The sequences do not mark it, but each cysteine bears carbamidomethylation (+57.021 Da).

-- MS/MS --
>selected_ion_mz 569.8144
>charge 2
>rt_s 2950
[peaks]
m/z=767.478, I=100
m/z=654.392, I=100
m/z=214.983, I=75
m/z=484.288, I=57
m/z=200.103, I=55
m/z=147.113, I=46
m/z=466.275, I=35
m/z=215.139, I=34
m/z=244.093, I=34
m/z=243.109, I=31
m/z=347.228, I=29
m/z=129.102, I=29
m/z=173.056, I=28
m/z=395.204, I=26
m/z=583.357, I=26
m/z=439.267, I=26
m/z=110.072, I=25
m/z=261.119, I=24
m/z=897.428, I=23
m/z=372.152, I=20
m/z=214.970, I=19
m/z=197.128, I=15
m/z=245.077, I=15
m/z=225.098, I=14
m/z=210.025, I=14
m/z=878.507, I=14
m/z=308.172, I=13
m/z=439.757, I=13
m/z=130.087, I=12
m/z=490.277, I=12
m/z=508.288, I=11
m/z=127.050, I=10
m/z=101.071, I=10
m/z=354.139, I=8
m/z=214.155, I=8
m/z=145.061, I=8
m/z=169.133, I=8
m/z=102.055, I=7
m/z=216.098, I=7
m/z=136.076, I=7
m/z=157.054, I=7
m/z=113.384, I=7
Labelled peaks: 101.071 is immonium Q, 110.072 is immonium H, 129.102 is y(1)-H2O, 130.087 is y(1)-NH3, 145.061 is a(2), 147.113 is y(1), 173.056 is b(2), 200.103 is internal AQ, 216.098 is a(3), 225.098 is internal HS, 244.093 is b(3), 308.172 is internal AVH, 347.228 is y(3), 354.139 is b(4)-H2O, 372.152 is b(4), 395.204 is internal AVHS, 439.267 is y(8)-H2O 2+, 439.757 is y(8)-NH3 2+, 466.275 is y(4)-H2O, 484.288 is y(4), 583.357 is y(5), 654.392 is y(6), 767.478 is y(7), 878.507 is y(8)-NH3
Shortlist: {"GDAQIAVHSLK": 0.99}
PTMs: none
Precursor error: +0.0 ppm
Share of listed intensity explained: 69%
Bonds covered: 8 of 10
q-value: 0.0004
Neutral mass: 1137.614 Da
Residues whose order the peaks leave open: G1-D2, S9-L10

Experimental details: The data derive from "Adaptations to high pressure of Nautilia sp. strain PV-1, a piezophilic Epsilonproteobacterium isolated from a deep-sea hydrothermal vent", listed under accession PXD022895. Organism of origin: Nautilia sp. PV-1. The sample: strain: PV-1; material: cells; genome: NZ_CP026530. The protein sample was treated with trypsin for digestion. The mass spectrometer was Q Exactive HF.